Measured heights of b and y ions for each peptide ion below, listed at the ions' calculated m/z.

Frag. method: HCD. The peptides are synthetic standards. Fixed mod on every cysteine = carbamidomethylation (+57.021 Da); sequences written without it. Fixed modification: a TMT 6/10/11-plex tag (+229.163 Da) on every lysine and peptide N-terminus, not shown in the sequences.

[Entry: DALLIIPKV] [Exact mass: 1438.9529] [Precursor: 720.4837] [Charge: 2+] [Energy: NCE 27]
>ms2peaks
(345.197,160) [b1]
(416.234,150) [b2]
(529.318,310) [b3]
(572.397,1000) [y3]
(642.402,420) [b4]
(661.944,140) [b8^2]
(685.481,330) [y4]
(755.486,400) [b5]
(798.565,240) [y5]
(868.570,690) [b6]
(911.649,210) [y6]
(1024.733,110) [y7]
(1095.770,100) [y8]
//

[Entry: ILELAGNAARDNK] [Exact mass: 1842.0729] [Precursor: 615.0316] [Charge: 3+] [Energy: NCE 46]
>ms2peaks
(343.254,880) [b1]
(376.276,310) [y1]
(381.227,10) [y4^2]
(416.746,20) [y5^2]
(452.264,40) [y6^2]
(456.338,470) [b2]
(490.319,520) [y2]
(509.286,20) [y7^2]
(537.796,30) [y8^2]
(573.315,60) [y9^2]
(585.381,1000) [b3]
(605.346,280) [y3]
(619.875,10) [b10^2]
(629.857,100) [y10^2]
(677.388,50) [b11^2]
(694.378,70) [y11^2]
(698.465,480) [b4]
(750.920,160) [y12^2]
(769.502,170) [b5]
(826.524,200) [b6]
(903.521,20) [y6]
(940.567,90) [b7]
(1074.585,90) [y8]
(1145.622,80) [y9]
(1258.707,40) [y10]
(1387.749,20) [y11]
//

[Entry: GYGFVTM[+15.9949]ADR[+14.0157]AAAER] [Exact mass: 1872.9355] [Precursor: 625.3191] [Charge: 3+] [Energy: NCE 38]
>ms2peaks
(175.119,1000) [y1]
(287.192,160) [b1]
(304.162,50) [y2]
(344.198,800) [y6^2]
(375.199,70) [y3]
(401.712,60) [y7^2]
(437.230,130) [y8^2]
(446.236,190) [y4]
(450.255,90) [b2]
(507.276,370) [b3]
(517.273,320) [y5]
(654.345,910) [b4]
(687.390,50) [y6]
(750.379,40) [b12^2]
(753.413,360) [b5]
(850.419,70) [b14^2]
(854.461,140) [b6]
(1001.496,40) [b7]
(1187.560,30) [b9]
//

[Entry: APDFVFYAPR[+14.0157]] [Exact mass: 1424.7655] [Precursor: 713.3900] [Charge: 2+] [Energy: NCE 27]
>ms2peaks
(189.135,60) [y1]
(286.187,60) [y2]
(301.207,1000) [b1]
(357.224,40) [y3]
(513.287,400) [b3]
(520.288,30) [y4]
(563.290,30) [y9^2]
(660.355,30) [b4]
(667.356,40) [y5]
(759.424,70) [b5]
(906.492,60) [b6]
(913.493,150) [y7]
(1069.556,30) [b7]
(1125.573,260) [y9]
(1140.593,90) [b8]
(1237.646,10) [b9]
//

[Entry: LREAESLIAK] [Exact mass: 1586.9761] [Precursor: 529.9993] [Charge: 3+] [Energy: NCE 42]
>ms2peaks
(250.181,80) [b2^2]
(314.703,50) [b3^2]
(343.254,100) [b1]
(350.221,30) [b4^2]
(376.276,450) [y1]
(414.742,220) [b5^2]
(447.313,1000) [y2]
(458.258,330) [b6^2]
(499.355,20) [b2]
(514.801,250) [b7^2]
(560.397,370) [y3]
(571.343,100) [b8^2]
(606.861,30) [b9^2]
(623.372,20) [y9^2]
(673.481,70) [y4]
(699.435,20) [b4]
(760.513,80) [y5]
(828.478,70) [b5]
(889.556,20) [y6]
(915.510,120) [b6]
(960.593,10) [y7]
(1028.594,130) [b7]
(1089.635,10) [y8]
(1141.678,30) [b8]
(1212.715,20) [b9]
//

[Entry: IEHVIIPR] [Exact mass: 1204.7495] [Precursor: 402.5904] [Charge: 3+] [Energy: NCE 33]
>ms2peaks
(175.119,140) [y1]
(272.172,290) [y2]
(305.182,530) [b3^2]
(343.254,150) [b1]
(354.716,70) [b4^2]
(367.737,30) [y6^2]
(385.256,340) [y3]
(411.258,20) [b5^2]
(472.297,1000) [b2]
(498.340,940) [y4]
(597.408,290) [y5]
(609.356,560) [b3]
(708.424,40) [b4]
//

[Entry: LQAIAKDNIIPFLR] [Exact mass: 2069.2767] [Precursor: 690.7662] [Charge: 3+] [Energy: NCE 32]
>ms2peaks
(175.119,545) [y1]
(343.254,364) [b1]
(471.313,182) [b2]
(532.324,273) [y4]
(542.368,273) [b6^2]
(599.882,1000) [b7^2]
(656.903,273) [b8^2]
(708.432,91) [y10^2]
(713.445,364) [b9^2]
(769.987,455) [b10^2]
(864.522,182) [y13^2]
(872.535,182) [y7]
//

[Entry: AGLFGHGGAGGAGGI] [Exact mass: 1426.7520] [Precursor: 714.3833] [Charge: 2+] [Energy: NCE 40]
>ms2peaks
(132.102,70) [y1]
(189.123,70) [y2]
(246.145,60) [y3]
(301.207,80) [b1]
(317.182,20) [y4]
(358.229,150) [b2]
(374.203,10) [y5]
(431.225,20) [y6]
(435.245,680) [b7^2]
(463.756,1000) [b8^2]
(471.313,360) [b3]
(499.274,300) [b9^2]
(527.785,370) [b10^2]
(556.296,440) [b11^2]
(591.815,80) [b12^2]
(616.305,10) [y9]
(618.381,320) [b4]
(620.325,60) [b13^2]
(648.836,30) [b14^2]
(675.403,810) [b5]
(753.364,20) [y10]
(812.462,110) [b6]
(869.483,50) [b7]
(926.505,40) [b8]
(997.542,20) [b9]
(1111.585,10) [b11]
//

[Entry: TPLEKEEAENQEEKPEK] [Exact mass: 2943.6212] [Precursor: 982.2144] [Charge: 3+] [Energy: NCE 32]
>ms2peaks
(331.218,840) [b1]
(376.276,520) [y1]
(480.318,350) [y4^2]
(541.355,90) [b3]
(544.839,180) [y5^2]
(602.371,1000) [y3]
(609.361,110) [y6^2]
(670.397,130) [b4]
(673.390,110) [y7^2]
(678.892,120) [b8^2]
(730.411,240) [y8^2]
(743.414,120) [b9^2]
(794.933,60) [y9^2]
(800.435,100) [b10^2]
(830.451,180) [y10^2]
(864.464,110) [b11^2]
(894.973,130) [y11^2]
(928.986,120) [b12^2]
(993.507,140) [b13^2]
(1027.655,50) [b5]
(1088.672,130) [y5]
(1138.123,160) [y13^2]
(1172.136,370) [b14^2]
(1202.644,90) [y14^2]
(1217.714,110) [y6]
(1285.184,80) [b16^2]
(1307.713,650) [y16^2]
(1459.816,90) [y8]
//